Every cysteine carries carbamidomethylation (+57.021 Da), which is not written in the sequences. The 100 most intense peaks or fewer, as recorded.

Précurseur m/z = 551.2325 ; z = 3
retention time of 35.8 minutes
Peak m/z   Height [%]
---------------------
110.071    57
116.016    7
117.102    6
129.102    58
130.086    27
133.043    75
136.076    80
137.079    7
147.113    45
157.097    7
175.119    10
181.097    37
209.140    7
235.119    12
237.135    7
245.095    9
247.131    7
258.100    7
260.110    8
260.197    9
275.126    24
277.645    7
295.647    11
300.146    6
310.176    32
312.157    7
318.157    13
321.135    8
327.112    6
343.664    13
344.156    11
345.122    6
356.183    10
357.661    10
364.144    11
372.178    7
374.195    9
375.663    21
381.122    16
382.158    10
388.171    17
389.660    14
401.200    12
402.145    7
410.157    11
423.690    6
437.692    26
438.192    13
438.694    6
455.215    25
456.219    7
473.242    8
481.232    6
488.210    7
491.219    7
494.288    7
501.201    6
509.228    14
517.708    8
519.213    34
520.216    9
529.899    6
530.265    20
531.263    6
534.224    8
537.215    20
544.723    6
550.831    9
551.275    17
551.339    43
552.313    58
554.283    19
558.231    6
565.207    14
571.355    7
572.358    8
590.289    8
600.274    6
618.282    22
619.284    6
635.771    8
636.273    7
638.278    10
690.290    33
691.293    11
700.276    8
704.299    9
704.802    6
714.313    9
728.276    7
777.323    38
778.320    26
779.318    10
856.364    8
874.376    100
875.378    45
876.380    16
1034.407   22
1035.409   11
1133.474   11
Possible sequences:
1) M[Oxidation]PHHVCPSCGYYK: high, 99%
Theoretical neutral mass: 1650.6741 Da
Mass error: +0.9 ppm
Intensity explained: 75%
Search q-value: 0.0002
Assignments: imm(H) = 110.071, y1-H2O = 129.102, y1-NH3 = 130.086, imm(C(cam)) = 133.043, imm(Y) = 136.076, imm(Y) iso1 = 137.079, y1 = 147.113, b2-CH4SO = 181.097, internal HV-CO = 209.140, internal PH = 235.119, internal HV = 237.135, b2 = 245.095, internal HH-CO = 247.131, b4²⁺ = 260.110, internal HH = 275.126, y2 = 310.176, b3-CH4SO = 318.157, internal CPS-H2O = 327.112, internal CPS = 345.122, b3-H2O = 364.144, internal PHH = 372.178, internal HHV = 374.195, internal CGY = 381.122, b3 = 382.158, b6²⁺ = 389.660, internal PSCG = 402.145, y7²⁺ = 437.692, y7²⁺ iso1 = 438.192, y7²⁺ iso2 = 438.694, b4-CH4SO = 455.215, b4-CH4SO iso1 = 456.219, y3 = 473.242, a4 = 491.219, b4-H2O = 501.201, y8²⁺ = 517.708, b4 = 519.213, b4 iso1 = 520.216, p-CH4SO³⁺ = 529.899, y4 = 530.265, internal HHVC = 534.224, b5-CH4SO = 554.283, y9-H2O²⁺ = 558.231, internal PSCGY = 565.207, a5 = 590.289, b5-H2O = 600.274, b5 = 618.282, b5 iso1 = 619.284, y10²⁺ = 635.771, y10²⁺ iso1 = 636.273, y5 = 690.290, y5 iso1 = 691.293, y11²⁺ = 704.299, y11²⁺ iso1 = 704.802, b6-CH4SO = 714.313, internal PSCGYY = 728.276, y6 = 777.323, y6 iso1 = 778.320, y6 iso2 = 779.318, y7-H2O = 856.364, y7 = 874.376, y7 iso1 = 875.378, y7 iso2 = 876.380, y8 = 1034.407, y8 iso1 = 1035.409, y9 = 1133.474

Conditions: Proteins were cut into peptides with trypsin. Run on Orbitrap Exploris 480, fragmented with HCD.